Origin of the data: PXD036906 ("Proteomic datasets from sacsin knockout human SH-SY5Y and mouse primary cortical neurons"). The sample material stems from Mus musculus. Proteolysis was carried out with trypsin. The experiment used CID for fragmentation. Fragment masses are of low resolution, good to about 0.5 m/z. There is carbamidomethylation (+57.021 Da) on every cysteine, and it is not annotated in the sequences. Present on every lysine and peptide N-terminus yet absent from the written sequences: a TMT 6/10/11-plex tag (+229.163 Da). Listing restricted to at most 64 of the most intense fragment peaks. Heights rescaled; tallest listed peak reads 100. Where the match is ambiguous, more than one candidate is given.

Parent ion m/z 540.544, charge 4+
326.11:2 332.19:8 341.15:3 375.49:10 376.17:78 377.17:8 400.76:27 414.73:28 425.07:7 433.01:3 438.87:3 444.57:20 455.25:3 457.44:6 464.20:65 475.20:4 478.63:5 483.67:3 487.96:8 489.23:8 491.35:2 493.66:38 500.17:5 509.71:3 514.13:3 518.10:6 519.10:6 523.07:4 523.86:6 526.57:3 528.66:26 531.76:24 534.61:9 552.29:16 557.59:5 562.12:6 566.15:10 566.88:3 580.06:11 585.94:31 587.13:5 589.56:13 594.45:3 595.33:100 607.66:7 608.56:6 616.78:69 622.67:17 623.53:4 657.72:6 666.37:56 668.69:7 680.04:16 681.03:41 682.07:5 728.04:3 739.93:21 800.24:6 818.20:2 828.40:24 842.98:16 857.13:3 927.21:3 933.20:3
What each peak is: {"376.17": "y1 +K", "475.20": "y2 +V", "589.56": "y3 +N", "400.76": "y5^2 +PN", "552.29": "y7^2 +W[Trp->Kynurenin]I", "616.78": "y8^2 +E", "666.37": "y9^2 +V", "739.93": "y10^2 +F", "518.10": "b3 +NSS", "828.40": "b5 +YF", "414.73": "b5^2", "464.20": "b6^2 +V", "528.66": "b7^2 +E", "842.98": "b12^2", "377.17": "y1 M+1"}
Peptide matches:
  NSSYFVEW[Trp->Kynurenin]IPNNVK | probable
PTMs: oxidation to kynurenine on W8 | Chemical formula: C94[13C]8H153N21[15N]2O28 | Matched intensity: 48% | Residues whose order the peaks leave open: N1-S3, W8-I9, P10-N11